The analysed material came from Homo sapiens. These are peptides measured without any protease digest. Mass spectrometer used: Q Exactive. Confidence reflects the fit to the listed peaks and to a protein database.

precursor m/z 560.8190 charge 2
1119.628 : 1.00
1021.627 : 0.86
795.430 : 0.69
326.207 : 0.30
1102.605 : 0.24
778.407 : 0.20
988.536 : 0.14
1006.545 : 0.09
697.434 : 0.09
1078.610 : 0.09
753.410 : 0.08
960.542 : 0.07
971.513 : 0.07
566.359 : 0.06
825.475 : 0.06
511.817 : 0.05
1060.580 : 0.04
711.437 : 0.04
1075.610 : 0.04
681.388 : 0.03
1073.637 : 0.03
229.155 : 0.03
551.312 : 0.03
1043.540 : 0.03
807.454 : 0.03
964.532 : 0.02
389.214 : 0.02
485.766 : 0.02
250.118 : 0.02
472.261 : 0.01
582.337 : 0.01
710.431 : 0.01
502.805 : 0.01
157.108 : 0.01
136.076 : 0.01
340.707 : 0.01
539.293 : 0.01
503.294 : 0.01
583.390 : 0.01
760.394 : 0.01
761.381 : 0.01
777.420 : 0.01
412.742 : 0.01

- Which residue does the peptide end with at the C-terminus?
  Leucine or isoleucine, L/I.

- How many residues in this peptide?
  Residue count: 9.

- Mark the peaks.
  229.155 y2 +PL, 326.207 y3 +P, 964.532 y8, 566.359 b4, 340.707 b5++ +N, 795.430 b6 +D, 777.420 b6-H2O, 778.407 b6-NH3, 389.214 b6-H2O++

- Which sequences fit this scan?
  1) RPRRNDPPL [firm]

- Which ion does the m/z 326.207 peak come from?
  m/z 326.207, ion y3, the last 3 residues (PPL), charge 1+.

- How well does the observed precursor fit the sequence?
  -2.4 ppm, based on a calculated m/z of 560.8203.